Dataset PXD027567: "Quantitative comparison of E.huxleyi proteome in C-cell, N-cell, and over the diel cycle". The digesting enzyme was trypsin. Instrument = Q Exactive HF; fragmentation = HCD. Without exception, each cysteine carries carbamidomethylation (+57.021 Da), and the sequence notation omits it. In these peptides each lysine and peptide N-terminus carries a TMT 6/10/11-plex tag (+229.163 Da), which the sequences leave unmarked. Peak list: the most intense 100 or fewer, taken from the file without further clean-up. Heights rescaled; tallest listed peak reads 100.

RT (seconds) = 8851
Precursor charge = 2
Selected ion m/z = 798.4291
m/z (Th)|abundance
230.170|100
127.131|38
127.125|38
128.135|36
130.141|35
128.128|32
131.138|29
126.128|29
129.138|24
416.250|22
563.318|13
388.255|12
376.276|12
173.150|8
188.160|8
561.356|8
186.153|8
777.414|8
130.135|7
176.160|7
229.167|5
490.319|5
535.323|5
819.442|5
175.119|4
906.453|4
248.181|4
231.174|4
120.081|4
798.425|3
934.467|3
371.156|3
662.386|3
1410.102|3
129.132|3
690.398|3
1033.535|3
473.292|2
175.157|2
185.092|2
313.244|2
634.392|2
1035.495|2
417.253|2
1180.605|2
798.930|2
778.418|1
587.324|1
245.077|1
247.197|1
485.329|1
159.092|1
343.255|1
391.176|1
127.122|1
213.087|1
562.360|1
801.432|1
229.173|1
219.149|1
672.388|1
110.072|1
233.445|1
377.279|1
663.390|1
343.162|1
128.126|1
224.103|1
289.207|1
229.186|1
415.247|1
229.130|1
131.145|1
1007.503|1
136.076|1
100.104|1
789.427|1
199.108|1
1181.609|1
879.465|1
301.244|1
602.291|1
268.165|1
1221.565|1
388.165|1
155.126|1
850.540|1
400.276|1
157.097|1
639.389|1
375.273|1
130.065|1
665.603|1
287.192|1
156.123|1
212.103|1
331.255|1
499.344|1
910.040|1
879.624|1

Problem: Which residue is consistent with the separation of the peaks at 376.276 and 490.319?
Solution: The distance between the peaks is 114.043, which fits the residue mass of asparagine (N), 114.043.

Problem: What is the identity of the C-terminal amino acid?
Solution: Lysine, written K.

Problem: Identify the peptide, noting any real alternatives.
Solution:
1. WFVDEEANK, 0.99

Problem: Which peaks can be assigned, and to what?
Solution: 120.081 is imm(F) | 126.128 is reporter | 127.122 is reporter | 127.125 is reporter | 127.131 is reporter | 128.126 is reporter | 128.128 is reporter | 128.135 is reporter | 129.132 is reporter | 129.138 is reporter | 130.135 is reporter | 130.141 is reporter | 131.138 is reporter | 131.145 is reporter | 159.092 is imm(W) | 230.170 is cleaved tag | 231.174 is cleaved tag iso1 | 245.077 is internal DE | 376.276 is y1 | 377.279 is y1 iso1 | 388.255 is a1 | 416.250 is b1 | 417.253 is b1 iso1 | 473.292 is y2-NH3 | 490.319 is y2 | 535.323 is a2 | 561.356 is y3 | 562.360 is y3 iso1 | 563.318 is b2 | 634.392 is a3 | 662.386 is b3 | 663.390 is b3 iso1 | 672.388 is y4-H2O | 690.398 is y4 | 777.414 is b4 | 778.418 is b4 iso1 | 789.427 is parent-H2O²⁺ | 798.425 is parent²⁺ | 798.930 is parent²⁺ iso1 | 801.432 is y5-H2O | 819.442 is y5 | 906.453 is b5 | 934.467 is y6 | 1007.503 is a6 | 1033.535 is y7 | 1035.495 is b6 | 1180.605 is y8 | 1181.609 is y8 iso1

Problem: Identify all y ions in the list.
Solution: y1, y2, y3, y4, y5, y6, y7 and y8.

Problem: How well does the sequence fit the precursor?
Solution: The theoretical value, m/z 798.4271, yields a relative error of +2.5 ppm.